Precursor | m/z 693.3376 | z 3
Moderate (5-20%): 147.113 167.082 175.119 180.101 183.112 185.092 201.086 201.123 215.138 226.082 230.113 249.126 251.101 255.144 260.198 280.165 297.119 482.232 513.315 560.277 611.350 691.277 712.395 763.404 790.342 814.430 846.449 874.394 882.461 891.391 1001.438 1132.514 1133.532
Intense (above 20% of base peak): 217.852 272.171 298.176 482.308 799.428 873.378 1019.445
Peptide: (-17.03)-QNAEQHVTQLM(+15.99)STEPLPR (99%)
Modifications: cyclisation to pyroglutamate on the N-terminus and oxidation on M11 | Formula: C87H140N26O31S | Calculated mass: 2076.9899 Da | Precursor error: +0.5 ppm | Explained intensity: 63% | Cleavages seen: 12 of 17 | Protein: Inner centromere protein (INCENP, Q9NQS7) | Location: 177-194 | Taxon: Homo sapiens | Measured neutral mass: 2076.991 Da | Residues the ladder does not order: Q1-N2, E4-H6, L10-M11, P15-L16
Interpreted peaks: y1 = 175.119; internal-VT-H2O = 183.112; internal-AE = 201.086; internal-VT = 201.123; b2 = 226.082; internal-TQ = 230.113; y2-NH3 = 255.144; y2 = 272.171; b3 = 297.119; y4 = 482.308; y5 = 611.350; b6 = 691.277; y6 = 712.395; b7 = 790.342; y7 = 799.428; b8-H2O = 873.378; y8-CH4SO = 882.461; b8 = 891.391; b9-H2O = 1001.438; b9 = 1019.445

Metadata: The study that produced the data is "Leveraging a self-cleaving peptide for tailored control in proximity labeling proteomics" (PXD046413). Sampled organism(s): Homo sapiens. Sample conditions: material: cells; extract: streptavidin pull-down of biotinylated proteins. The proteins underwent trypsin digestion. Analysis was carried out on Q Exactive HF. The peak lists were processed by MaxQuant, which moves fragments of known charge to their 1+ m/z.